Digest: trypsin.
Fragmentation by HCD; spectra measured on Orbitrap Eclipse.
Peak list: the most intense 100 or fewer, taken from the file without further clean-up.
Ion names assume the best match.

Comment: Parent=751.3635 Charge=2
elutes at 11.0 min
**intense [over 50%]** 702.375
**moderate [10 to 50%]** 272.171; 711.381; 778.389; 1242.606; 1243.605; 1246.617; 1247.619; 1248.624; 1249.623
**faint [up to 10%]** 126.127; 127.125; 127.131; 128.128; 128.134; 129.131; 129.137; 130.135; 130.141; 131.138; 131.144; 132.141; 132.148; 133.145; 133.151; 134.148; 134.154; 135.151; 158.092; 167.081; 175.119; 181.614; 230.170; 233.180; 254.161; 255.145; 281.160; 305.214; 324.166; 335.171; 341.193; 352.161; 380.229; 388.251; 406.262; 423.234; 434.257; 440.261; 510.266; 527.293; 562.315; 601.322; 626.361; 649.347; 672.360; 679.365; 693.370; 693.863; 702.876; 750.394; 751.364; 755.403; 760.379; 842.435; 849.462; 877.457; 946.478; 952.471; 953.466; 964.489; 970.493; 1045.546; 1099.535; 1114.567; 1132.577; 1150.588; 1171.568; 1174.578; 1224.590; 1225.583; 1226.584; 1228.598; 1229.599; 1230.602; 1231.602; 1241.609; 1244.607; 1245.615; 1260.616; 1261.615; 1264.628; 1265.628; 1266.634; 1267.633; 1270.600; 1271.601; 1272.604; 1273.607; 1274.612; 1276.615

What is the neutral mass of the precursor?
It is 1500.712 Da, since (m/z − 1.00728) × 2 gives that value.

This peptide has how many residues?
It has 10 residues.

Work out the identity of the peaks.
y1 +R 175.119 | y2 +P 272.171 | b1 +[TMTpro]-E 434.257 | b2 +Q 562.315 | b3 +S 649.347 | b4 +E 778.389 | b5 +V 877.457 | b6 +S 964.489 | y1-NH3 158.092 | y2-H2O 254.161 | y2-NH3 255.145 | y3-H3PO4 341.193 | y4-H3PO4 440.261 | y5-H3PO4 527.293 | y6-H3PO4 626.361 | y7-H3PO4 755.403 | y8-H3PO4 842.435 | y9-H3PO4 970.493 | b4-H2O 760.379 | b6-H2O 946.478 | b7-H2O 1045.546 | b8-H3PO4 1132.577 | a1 406.262 | a4 750.394 | a5 849.462 | precursor-H3PO4^2 702.375 | precursor^2 751.364 | whole tag 305.214 | tag reporter 126.127 | tag reporter 127.125 | tag reporter 127.131 | tag reporter 128.128 | tag reporter 128.134 | tag reporter 129.131 | tag reporter 129.137 | tag reporter 130.135 | tag reporter 130.141 | tag reporter 131.138 | tag reporter 131.144 | tag reporter 132.141 | tag reporter 132.148 | tag reporter 133.145 | tag reporter 133.151 | tag reporter 134.148 | tag reporter 134.154 | tag reporter 135.151 | precursor-H3PO4^2 M+1 702.876

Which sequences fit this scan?
[TMTpro]-EQSEVSVS[Phospho]PR [99%]

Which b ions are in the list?
b1, b2, b3, b4, b5 and b6.